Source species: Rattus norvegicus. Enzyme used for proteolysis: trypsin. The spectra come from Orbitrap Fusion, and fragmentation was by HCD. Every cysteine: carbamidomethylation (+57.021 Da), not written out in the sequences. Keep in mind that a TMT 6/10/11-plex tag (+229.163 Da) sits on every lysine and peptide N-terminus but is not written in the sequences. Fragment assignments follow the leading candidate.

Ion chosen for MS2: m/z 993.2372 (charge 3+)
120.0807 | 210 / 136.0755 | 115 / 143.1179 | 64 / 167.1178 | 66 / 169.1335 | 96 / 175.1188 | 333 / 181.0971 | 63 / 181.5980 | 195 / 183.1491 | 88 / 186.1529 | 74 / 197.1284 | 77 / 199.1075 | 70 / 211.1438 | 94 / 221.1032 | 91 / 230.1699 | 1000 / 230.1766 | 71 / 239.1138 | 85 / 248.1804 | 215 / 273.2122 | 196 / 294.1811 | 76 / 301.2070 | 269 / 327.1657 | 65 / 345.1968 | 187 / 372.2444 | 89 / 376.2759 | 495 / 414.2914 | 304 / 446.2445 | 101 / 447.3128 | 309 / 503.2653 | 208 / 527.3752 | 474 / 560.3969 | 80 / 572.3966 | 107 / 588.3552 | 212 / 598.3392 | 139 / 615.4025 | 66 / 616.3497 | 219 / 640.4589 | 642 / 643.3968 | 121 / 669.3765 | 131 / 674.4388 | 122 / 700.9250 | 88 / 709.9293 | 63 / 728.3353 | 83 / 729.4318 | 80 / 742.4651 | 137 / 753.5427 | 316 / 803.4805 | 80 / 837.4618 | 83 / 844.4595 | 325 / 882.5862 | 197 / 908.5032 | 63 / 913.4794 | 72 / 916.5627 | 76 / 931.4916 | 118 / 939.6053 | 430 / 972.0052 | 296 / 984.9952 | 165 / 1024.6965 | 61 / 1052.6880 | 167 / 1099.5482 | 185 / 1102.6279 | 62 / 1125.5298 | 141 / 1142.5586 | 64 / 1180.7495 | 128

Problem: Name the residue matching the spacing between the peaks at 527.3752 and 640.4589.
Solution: The separation is 113.0837, consistent with leucine or isoleucine (L/I) at residue mass 113.0841.

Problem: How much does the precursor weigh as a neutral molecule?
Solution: 2976.690 Da, the result of (m/z minus 1.00728) times 3.

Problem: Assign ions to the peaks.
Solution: 376.2759: y1 +K; 447.3128: y2 +A; 560.3969: y3 +I; 674.4388: y4 +N; 803.4805: y5 +E; 916.5627: y6 +I; 1102.6279: y8 +AD; 301.2070: b1 +A; 414.2914: b2 +L; 527.3752: b3 +L; 640.4589: b4 +L; 753.5427: b5 +L; 882.5862: b6 +E; 939.6053: b7 +G; 1052.6880: b8 +L; 1180.7495: b9 +Q; 709.9293: b11++ +HT; 700.9250: b11-H2O++; 273.2122: a1; 1024.6965: a8; 221.1032: internal-HT-H2O; 239.1138: internal-HT; 230.1699: cleaved tag

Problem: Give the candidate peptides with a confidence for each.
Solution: {"ALLLLEGLQHTLTDQADIENIAK": "99%"}

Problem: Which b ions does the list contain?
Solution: b1, b2, b3, b4, b5, b6, b7, b8, b9 and b11.

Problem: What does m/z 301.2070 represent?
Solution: That's b1 at m/z 301.2070, in other words the first residue (A), charge 1+.

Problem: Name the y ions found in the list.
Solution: y1, y2, y3, y4, y5, y6 and y8.